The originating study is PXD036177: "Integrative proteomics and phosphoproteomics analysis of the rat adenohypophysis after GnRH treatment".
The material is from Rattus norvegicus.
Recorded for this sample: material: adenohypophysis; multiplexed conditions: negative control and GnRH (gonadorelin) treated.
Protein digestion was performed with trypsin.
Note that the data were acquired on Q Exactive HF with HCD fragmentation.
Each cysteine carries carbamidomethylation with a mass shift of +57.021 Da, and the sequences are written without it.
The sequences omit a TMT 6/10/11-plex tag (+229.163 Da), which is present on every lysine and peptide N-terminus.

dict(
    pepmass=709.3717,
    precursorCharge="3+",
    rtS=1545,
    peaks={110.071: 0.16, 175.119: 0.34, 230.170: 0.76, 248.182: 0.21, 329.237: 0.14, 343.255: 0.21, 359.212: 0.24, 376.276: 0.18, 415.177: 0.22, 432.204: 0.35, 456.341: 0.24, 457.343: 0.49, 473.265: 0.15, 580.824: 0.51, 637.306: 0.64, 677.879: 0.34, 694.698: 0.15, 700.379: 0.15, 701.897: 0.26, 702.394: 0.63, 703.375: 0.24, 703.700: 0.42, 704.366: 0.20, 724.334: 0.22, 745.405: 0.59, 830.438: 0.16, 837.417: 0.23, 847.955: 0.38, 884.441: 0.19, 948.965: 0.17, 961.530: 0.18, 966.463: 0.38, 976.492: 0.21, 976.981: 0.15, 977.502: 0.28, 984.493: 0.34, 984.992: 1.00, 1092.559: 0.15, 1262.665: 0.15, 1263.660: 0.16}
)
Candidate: EYDSLEAQTAKPCR
Chance of being right: 0.99
Modified residues: only the fixed ones | Precursor error: +2.5 ppm | Intensity explained: 51% | Observed mass: 2125.093 Da | Order taken from the database: Y2-D3, A7-K11, P12-C13
Fragment assignments:
175.119: y1
230.170: cleaved tag
359.212: b1
415.177: y3-NH3
432.204: y3
580.824: y8^2+
637.306: b3
701.897: y10^2+
703.375: prec-H2O^3+
703.700: prec-NH3^3+
724.334: b4
745.405: y11^2+
837.417: b5
847.955: b11^2+
884.441: y13^2+
966.463: b6
976.492: b13^2+